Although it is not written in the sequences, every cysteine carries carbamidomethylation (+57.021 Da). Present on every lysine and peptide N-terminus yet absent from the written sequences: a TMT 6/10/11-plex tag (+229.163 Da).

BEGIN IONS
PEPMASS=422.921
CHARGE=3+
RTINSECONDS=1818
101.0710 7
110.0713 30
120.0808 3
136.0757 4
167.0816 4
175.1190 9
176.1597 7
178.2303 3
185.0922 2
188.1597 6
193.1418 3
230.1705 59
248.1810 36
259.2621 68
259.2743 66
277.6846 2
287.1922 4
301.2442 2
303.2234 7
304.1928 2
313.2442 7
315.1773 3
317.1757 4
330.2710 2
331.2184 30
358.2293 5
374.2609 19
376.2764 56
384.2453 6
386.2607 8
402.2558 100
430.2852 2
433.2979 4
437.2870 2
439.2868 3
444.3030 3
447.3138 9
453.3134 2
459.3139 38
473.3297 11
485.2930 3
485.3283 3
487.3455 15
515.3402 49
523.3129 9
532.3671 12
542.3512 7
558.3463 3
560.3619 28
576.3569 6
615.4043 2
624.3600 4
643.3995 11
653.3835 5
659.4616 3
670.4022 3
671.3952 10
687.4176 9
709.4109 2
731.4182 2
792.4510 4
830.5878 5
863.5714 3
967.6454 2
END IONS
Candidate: TALQTM(ox)K
ID confidence: confident, 99%
Modified residues: oxidation on M6 | Formula: C49[13C]8H101N11[15N]2O16S | Monoisotopic mass: 1265.7419 Da | Bond coverage: 6 of 6 | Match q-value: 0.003
Peak assignments: 402.2558 -> b2, 230.1705 -> cleaved tag, 376.2764 -> y1, 515.3402 -> b3, 459.3139 -> y2-CH4SO, 331.2184 -> b1, 560.3619 -> y3-CH4SO, 374.2609 -> a2, 487.3455 -> a3, 643.3995 -> b4, 523.3129 -> y2, 101.0710 -> immonium Q, 303.2234 -> a1, 384.2453 -> b2-H2O, 624.3600 -> y3, 615.4043 -> a4

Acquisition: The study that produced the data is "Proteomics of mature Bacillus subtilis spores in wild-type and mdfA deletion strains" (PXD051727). The sample comes from Bacillus subtilis PY79. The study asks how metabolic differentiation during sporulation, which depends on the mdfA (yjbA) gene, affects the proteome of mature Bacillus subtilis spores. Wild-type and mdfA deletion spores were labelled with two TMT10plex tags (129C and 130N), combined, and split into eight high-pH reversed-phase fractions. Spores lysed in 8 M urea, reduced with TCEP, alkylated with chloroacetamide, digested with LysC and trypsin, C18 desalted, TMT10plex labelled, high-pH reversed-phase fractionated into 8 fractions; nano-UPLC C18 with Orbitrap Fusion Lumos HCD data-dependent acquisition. Experimental condition: strain: PY79; material: mature spores; extract: high pH reversed-phase peptide fraction; fraction: 5. Digestion protease: trypsin.